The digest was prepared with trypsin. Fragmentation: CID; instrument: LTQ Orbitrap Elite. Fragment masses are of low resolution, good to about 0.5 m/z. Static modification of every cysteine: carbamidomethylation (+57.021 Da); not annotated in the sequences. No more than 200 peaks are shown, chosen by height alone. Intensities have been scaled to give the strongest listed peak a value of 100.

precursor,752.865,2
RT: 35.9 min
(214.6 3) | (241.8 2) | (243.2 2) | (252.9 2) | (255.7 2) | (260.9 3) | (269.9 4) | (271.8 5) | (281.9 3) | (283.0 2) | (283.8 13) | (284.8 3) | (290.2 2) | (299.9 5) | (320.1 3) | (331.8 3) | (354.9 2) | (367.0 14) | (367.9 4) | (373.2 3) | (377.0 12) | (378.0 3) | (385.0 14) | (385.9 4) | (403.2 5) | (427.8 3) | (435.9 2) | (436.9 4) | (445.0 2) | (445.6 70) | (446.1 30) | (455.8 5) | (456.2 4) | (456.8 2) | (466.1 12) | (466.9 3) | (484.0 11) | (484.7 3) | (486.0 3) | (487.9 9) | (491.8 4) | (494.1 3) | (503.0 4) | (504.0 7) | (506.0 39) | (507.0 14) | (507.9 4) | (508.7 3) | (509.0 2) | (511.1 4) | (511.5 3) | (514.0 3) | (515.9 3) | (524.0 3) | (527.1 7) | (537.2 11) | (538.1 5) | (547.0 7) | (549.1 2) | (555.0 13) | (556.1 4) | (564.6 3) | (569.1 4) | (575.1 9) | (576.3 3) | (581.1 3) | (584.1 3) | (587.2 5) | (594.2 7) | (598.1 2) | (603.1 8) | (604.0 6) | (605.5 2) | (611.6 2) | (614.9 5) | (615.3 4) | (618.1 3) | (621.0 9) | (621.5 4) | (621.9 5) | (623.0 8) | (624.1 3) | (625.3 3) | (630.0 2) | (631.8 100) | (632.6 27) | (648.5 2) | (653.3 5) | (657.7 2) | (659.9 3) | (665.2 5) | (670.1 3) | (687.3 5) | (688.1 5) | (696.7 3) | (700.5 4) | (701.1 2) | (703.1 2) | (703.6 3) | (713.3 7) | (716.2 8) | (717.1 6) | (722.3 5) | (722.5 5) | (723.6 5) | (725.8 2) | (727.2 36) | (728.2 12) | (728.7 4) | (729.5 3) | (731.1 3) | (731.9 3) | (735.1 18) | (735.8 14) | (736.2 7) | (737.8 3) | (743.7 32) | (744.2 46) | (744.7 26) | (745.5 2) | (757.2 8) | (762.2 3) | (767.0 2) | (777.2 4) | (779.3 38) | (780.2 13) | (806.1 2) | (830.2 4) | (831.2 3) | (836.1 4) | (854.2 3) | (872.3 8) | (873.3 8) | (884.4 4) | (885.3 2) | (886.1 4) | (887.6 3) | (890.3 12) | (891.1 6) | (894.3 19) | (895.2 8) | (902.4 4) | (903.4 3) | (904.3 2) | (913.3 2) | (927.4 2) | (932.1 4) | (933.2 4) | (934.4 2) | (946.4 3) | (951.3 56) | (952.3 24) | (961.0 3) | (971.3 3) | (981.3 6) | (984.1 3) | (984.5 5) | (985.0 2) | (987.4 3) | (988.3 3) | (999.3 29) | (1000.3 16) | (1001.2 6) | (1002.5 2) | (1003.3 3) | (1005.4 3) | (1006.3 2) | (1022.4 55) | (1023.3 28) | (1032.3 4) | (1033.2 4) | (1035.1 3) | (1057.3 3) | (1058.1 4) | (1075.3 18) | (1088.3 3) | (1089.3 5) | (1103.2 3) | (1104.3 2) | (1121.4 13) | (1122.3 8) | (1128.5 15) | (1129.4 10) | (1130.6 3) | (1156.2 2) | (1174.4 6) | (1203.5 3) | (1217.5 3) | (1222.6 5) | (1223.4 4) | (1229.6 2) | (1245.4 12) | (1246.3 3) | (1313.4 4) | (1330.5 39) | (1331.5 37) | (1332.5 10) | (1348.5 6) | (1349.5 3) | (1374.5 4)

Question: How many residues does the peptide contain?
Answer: The peptide has 13 residues.

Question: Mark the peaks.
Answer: y3 at 377.0, y4 at 506.0, y5 at 621.0, y6 at 777.2, y7 at 890.3, y7(2+) at 445.6, y11(2+) at 631.8, b6 at 615.3, b8 at 884.4, b9 at 999.3, b10 at 1128.5, b12 at 1330.5, y7-H2O at 872.3, y9-NH3 at 1075.3, y11-NH3 at 1245.4, a4 at 385.0, y5-H2O or y10(2+) at 603.1, p-H2O(2+) at 744.2, y3 M+1 at 378.0, y4 M+1 at 507.0, b8 M+1 at 885.3, y7 M+1 at 891.1, b9 M+1 at 1000.3, b10 M+1 at 1129.4, y11-NH3 M+1 at 1246.3, b12 M+1 at 1331.5

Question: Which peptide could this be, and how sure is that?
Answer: IEGISDLRDESDR (99%)

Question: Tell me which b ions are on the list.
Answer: b6, b8, b9, b10 and b12.